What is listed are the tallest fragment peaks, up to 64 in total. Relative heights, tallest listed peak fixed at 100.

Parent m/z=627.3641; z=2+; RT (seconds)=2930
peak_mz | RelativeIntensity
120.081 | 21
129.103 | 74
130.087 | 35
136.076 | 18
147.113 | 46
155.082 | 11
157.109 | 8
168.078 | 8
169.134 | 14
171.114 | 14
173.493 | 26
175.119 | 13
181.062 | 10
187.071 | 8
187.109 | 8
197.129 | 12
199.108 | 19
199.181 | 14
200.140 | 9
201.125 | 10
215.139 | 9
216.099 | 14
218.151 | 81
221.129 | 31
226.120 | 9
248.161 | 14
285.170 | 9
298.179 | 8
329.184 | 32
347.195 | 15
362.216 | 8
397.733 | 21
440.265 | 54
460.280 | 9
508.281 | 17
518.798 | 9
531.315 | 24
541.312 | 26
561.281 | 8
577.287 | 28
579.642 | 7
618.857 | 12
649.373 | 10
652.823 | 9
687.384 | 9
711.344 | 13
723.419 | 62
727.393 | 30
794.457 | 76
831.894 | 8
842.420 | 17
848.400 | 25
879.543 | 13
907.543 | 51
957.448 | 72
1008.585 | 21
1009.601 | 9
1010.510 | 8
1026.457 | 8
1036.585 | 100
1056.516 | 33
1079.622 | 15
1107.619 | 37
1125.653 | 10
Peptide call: RQPILDAIEAK [confident]
Modifications: none
Precursor mass error: -0.2 ppm
Share of listed intensity explained: 54%
Bond coverage: 6 of 10
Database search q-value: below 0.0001
Protein's organism: Mus musculus
Order not shown by the fragments: R1-Q2, P3-D6
Matched peaks:
- 147.113: y1 +K
- 218.151: y2 +A
- 347.195: y3 +E
- 460.280: y4 +I
- 531.315: y5 +A
- 285.170: b2 +RQ
- 723.419: b6
- 362.216: b6²⁺
- 794.457: b7 +A
- 397.733: b7²⁺
- 907.543: b8 +I
- 1036.585: b9 +E
- 518.798: b9²⁺
- 1107.619: b10 +A
- 129.103: y1-H2O
- 130.087: y1-NH3
- 200.140: y2-H2O
- 201.125: y2-NH3
- 329.184: y3-H2O
- 1079.622: y10-H2O
- 879.543: a8
- 1008.585: a9
- 618.857: prec-NH3²⁺
- 187.071: int(DA)
- 226.120: int(QP)

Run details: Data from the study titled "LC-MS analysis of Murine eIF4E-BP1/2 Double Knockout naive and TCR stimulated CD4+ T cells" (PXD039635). Species: Mus musculus. Recorded for this sample: material: CD4+ T cells. Protease for the digest: trypsin. The data come from Orbitrap Fusion.